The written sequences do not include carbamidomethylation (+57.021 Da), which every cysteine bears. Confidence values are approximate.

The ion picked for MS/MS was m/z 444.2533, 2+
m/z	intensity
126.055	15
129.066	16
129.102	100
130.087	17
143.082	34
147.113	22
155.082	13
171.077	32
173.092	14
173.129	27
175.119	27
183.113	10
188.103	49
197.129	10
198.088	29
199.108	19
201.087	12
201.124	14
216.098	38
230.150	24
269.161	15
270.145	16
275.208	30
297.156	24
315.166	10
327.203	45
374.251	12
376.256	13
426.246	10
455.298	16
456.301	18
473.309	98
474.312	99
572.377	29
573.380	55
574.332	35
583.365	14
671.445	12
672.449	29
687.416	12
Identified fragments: 173.092 (a2+) | 175.119 (y1+) | 201.087 (b2+) | 374.251 (y3+) | 574.332 (y5+) | 687.416 (y6+)
Matches:
1. EALEAAKR (fairly high)
Formula: C37H66N12O13; Mass error: +5.4 ppm; Matched intensity: 10%; Cleavages seen: 4 of 7; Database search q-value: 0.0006; Source protein: Succinate--CoA ligase [GDP-forming] subunit beta, mitochondrial (Suclg2, Q9Z2I8); Organism: Mus musculus

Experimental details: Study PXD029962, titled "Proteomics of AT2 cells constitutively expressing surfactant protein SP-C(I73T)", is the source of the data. The sample originates from Mus musculus. Experimental condition: strain: C57BL/6J; material: isolated lung alveolar type 2 cells; genotype: Sftpc I73T knock-in (I73T/CreERT). The proteins underwent trypsin digestion. Instrument used: Q Exactive HF. Fragmentation used: HCD.